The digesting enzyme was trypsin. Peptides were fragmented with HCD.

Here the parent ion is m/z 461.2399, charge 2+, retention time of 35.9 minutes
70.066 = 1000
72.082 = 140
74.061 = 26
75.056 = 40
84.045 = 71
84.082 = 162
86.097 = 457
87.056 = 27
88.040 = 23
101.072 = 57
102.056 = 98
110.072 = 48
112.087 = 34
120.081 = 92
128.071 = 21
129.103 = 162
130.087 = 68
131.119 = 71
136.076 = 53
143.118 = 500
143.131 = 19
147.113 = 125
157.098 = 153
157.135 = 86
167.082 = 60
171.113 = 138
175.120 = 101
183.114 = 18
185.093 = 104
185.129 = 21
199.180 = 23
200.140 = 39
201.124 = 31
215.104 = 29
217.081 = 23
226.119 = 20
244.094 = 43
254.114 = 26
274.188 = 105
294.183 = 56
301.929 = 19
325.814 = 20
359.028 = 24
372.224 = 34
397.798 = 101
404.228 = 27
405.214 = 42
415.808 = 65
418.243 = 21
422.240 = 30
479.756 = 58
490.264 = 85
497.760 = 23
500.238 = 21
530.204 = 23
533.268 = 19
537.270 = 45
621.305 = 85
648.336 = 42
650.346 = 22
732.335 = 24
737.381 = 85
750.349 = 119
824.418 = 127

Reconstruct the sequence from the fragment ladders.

Converting the precursor at m/z 461.2399 (2+) to neutral mass gives 920.465 Da.

y ladder, starting at 19.018 for water plus a proton, read from the C-terminus:
y1 147.113: +128.095 = K
y2 294.183: +147.070 = F
y3 422.240: +128.057 = Q
y4 537.270: +115.030 = D
y5 650.346: +113.076 = L/I
y6 737.381: +87.035 = S
y7 824.418: +87.037 = S
MH+ minus the last y ion: 97.05 = P

Take a proton (1.007) as the start and read the b series from the N-terminus:
b2 185.093: +184.086 = perhaps P + S (order unknown)
b(n) 500.238: +315.145 = a stretch of undetermined residues
How far from the last b ion to MH+ minus water? 403.22 = a stretch of undetermined residues

Peptide: PSSLDQFK | calculated mass: 920.460 Da. Caveat: nothing in these steps tells L from I.

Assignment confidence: 99%
Ions assigned: 70.066 P immonium; 84.045 Q-NH3 immonium; 84.082 K-NH3 immonium; 86.097 L/I immonium; 88.040 D immonium; 101.072 Q immonium; 120.081 F immonium; 129.103 y1-H2O; 130.087 y1-NH3; 147.113 y1; 157.098 a2; 167.082 b2-H2O; 183.114 int SL-H2O; 185.093 b2; 201.124 int SL; 244.094 int DQ; 254.114 b3-H2O; 294.183 y2; 404.228 y3-H2O; 405.214 y3-NH3; 422.240 y3; 500.238 b5; 537.270 y4; 650.346 y5; 737.381 y6; 824.418 y7